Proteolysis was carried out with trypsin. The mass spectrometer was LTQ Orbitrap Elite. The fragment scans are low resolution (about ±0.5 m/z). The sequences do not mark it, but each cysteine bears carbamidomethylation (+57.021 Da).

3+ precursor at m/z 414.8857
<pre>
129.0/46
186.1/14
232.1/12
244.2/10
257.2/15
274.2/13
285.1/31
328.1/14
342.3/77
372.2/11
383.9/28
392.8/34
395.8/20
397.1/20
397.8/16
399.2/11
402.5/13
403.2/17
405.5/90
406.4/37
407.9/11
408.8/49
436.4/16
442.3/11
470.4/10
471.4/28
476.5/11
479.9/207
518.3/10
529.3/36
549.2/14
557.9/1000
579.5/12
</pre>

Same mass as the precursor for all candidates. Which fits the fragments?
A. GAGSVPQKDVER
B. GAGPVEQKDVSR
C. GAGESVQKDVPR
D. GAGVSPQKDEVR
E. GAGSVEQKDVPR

The answer is D. Count the b and y ions that match: 9 for A, 6 for B, 6 for C, 11 for D and 6 for E.

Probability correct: 99%
Annotation: [(129.0, "b2"), (285.1, "b4"), (479.9, "y8++"), (529.3, "y9++"), (557.9, "y10++")]